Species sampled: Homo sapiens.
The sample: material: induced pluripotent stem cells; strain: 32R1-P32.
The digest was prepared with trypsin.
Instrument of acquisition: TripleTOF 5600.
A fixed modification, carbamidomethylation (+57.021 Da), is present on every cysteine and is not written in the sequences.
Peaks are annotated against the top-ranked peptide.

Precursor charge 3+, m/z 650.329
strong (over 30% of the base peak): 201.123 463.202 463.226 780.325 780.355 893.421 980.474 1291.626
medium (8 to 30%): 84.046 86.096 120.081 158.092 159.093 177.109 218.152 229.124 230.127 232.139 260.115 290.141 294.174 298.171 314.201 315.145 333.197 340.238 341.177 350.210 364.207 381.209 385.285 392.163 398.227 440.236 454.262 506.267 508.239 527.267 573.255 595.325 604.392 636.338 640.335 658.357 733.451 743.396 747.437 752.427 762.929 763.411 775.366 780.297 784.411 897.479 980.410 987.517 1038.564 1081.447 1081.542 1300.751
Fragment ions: 232.139 [y2 +GR], 463.202 [y4 +AC], 780.325 [y6 +MW], 893.421 [y7 +L], 1291.626 [y11], 201.123 [b2 +IS], 658.357 [b6], 158.092 [y1-NH3], 640.335 [b6-H2O], 1038.564 [b10-H2O], 86.096 [imm. L/I], 159.093 [imm. W]
Top candidate: ISLAWSPITSLMWACGR [0.90]
Modified residues: only the fixed ones | Formula: C88H137N23O23S2 | Calculated monoisotopic mass: 1947.9699 Da | Explained intensity: 32% | Bonds covered: 6 of 16 | Species: Homo sapiens | Measured neutral mass: 1947.965 Da | Order not fixed by the main ion series: I1-S2, L3-S6, P7-S10, M12-W13, A14-C15, G16-R17